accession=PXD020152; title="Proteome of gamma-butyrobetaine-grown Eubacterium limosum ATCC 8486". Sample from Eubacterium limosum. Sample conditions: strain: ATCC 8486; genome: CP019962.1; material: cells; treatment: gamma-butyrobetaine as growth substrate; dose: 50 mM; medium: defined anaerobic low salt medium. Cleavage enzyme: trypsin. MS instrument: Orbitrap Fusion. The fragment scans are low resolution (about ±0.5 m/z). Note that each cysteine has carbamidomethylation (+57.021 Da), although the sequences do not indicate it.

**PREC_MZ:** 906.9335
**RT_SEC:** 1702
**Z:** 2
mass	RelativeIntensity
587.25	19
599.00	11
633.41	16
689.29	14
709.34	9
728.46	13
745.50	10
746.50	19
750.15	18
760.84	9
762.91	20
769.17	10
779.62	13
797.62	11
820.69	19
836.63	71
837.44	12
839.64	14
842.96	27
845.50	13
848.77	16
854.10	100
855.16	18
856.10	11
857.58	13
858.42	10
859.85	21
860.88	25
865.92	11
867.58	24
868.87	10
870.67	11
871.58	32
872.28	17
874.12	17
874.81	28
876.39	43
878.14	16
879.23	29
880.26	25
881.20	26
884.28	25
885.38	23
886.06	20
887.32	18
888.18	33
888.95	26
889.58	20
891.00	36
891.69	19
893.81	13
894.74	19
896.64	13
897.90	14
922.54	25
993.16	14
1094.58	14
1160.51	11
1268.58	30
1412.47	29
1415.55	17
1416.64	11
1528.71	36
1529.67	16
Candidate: HFIFSSTAATYGEPER
Posterior probability: 0.99
PTMs: none
Formula: C82H117N21O26
Precursor error: +2.5 ppm
Matched intensity: 17%
Backbone bonds with an ion: 8 of 15
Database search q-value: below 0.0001
Precursor neutral mass: 1811.852 Da
Peak annotations:
y5: 587.25
y6: 750.15
y8: 922.54
y10: 1094.58
y12: 1268.58
y13: 1415.55
y14: 1528.71
b13: 1412.47
parent-H2O²⁺: 897.90
y13 13C: 1416.64
y14 13C: 1529.67